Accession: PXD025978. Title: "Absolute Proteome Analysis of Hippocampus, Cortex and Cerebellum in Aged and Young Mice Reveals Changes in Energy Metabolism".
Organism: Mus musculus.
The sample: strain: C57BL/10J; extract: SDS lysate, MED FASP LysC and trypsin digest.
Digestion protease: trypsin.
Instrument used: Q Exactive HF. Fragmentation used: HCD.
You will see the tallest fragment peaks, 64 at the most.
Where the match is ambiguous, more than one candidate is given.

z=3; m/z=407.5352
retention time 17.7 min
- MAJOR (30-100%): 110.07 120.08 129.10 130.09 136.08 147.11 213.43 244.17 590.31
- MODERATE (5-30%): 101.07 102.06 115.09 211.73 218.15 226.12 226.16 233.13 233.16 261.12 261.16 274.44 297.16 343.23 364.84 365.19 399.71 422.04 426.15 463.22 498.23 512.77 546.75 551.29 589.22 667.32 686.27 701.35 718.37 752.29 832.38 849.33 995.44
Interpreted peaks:
147.11	y1 +K
244.17	y2 +P
365.19	y6^2
832.38	y7 +C
995.44	y8 +Y
498.23	y8^2
546.75	y9^2 +P
226.16	b2 +KP
129.10	y1-H2O
130.09	y1-NH3
233.13	int(PY-CO)
261.12	int(PY)
426.15	int(CNAH)
686.27	int(PYCNAH)
110.07	imm. H
136.08	imm. Y
Candidate peptides:
1) KPYCNAHYPK [99%]
Formula: C56H81N15O14S
Theoretical neutral mass: 1219.5808 Da
Backbone bonds with an ion: 6 of 9
Neutral mass: 1219.584 Da
Residues the ladder does not order: N5-Y8